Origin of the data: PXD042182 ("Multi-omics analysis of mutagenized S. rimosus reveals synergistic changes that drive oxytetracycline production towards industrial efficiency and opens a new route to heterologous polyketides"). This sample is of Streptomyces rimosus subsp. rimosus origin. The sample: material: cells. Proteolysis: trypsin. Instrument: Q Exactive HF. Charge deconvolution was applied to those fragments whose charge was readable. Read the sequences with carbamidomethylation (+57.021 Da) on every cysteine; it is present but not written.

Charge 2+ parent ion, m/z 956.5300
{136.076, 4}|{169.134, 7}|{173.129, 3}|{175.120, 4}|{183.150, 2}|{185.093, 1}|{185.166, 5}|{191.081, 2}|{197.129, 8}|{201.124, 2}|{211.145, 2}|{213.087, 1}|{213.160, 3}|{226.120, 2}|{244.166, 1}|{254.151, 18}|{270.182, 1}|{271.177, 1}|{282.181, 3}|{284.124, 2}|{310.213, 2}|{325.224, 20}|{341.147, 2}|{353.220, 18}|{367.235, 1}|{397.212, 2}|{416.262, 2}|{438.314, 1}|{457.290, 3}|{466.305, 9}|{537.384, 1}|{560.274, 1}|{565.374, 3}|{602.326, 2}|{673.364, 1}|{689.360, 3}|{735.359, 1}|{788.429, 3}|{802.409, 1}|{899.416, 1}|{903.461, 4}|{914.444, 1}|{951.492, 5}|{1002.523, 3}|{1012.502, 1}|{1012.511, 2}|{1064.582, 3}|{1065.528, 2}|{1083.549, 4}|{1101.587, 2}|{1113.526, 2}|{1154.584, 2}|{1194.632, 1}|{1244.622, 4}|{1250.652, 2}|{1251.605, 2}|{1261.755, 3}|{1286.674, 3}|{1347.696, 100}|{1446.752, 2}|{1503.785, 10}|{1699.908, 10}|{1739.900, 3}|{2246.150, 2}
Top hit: LVPVGVPGELYVSGEGLAR [99%]
PTMs: none
Calculated monoisotopic mass: 1911.0466 Da
Explained intensity: 70%
From protein: Linear gramicidin synthase subunit B (lgrB7, A0ABY3Z138)
Neutral mass: 1911.045 Da
Order not fixed by the main ion series: L1-V2, G8-E9, G14-E15, G16-A18
Interpreted peaks: {"175.120": "y1", "416.262": "y4", "602.326": "y6", "689.360": "y7", "788.429": "y8", "951.492": "y9", "1064.582": "y10", "1250.652": "y12", "1347.696": "y13", "1446.752": "y14", "1503.785": "y15", "1699.908": "y17", "213.160": "b2", "310.213": "b3", "466.305": "b5", "565.374": "b6", "185.166": "a2", "169.134": "VP-CO internal", "197.129": "VP internal", "254.151": "PVG internal", "284.124": "PGE internal", "353.220": "VPVG internal", "397.212": "PGEL internal", "560.274": "PGELY internal", "136.076": "immonium Y"}